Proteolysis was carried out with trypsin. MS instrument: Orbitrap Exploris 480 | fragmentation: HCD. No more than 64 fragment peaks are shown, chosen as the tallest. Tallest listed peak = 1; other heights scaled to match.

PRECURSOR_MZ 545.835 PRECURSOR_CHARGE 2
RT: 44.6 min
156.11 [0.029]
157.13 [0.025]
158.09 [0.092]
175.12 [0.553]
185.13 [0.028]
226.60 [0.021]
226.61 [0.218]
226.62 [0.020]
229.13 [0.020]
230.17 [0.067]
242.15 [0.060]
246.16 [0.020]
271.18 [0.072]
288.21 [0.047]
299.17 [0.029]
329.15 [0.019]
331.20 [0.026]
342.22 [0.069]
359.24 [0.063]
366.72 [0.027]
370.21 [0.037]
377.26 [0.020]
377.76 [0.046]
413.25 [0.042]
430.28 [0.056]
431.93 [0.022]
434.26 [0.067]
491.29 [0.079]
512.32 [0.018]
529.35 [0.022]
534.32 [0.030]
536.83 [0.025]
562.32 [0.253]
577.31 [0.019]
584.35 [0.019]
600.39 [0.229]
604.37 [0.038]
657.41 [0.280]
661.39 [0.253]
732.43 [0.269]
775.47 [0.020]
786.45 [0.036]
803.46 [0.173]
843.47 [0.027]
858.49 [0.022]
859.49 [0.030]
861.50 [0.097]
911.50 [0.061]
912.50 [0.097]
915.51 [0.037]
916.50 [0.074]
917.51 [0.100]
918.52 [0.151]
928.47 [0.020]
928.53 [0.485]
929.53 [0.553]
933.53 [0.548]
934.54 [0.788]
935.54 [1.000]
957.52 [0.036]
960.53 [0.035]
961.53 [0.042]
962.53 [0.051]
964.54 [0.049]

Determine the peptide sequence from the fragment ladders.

With m/z 545.835 and charge 2+, the precursor has a neutral mass of 1089.655 Da.

The y-ion series, read from the C-terminus, with a start of 19.018 (water plus a proton):
y1 175.12: +156.10 = R
y2 288.21: +113.09 = L/I
y3 359.24: +71.03 = A
y4 430.28: +71.04 = A
y5 529.35: +99.07 = V
y6 600.39: +71.04 = A
y7 657.41: +57.02 = G
How far from the last y ion to MH+? 433.25 = E with the terminal +304.21

Starting from a proton (1.007), the b series reads from the N-terminus:
b1 434.26: +433.25 = E with the terminal +304.21
b2 491.29: +57.03 = G
b3 562.32: +71.03 = A
b4 661.39: +99.07 = V
b5 732.43: +71.04 = A
b6 803.46: +71.03 = A
The whole peptide (MH+ - H2O) lies 269.19 above the last b ion, matching tentatively L/I + R, order unknown

Calculated mass 1089.647 Da; matched peptide [+304.2071]-EGAVAALR. Note that the steps do not separate L from I.

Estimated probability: 0.99
Explained peaks: 175.12 is y1, 288.21 is y2, 359.24 is y3, 430.28 is y4, 529.35 is y5, 600.39 is y6, 657.41 is y7, 434.26 is b1, 491.29 is b2, 562.32 is b3, 661.39 is b4, 732.43 is b5, 803.46 is b6, 158.09 is y1-NH3, 271.18 is y2-NH3, 342.22 is y3-NH3, 413.25 is y4-NH3, 512.32 is y5-NH3, 534.32 is a3, 775.47 is a6, 536.83 is precursor-H2O++, 242.15 is AVA internal, 299.17 is GAVA internal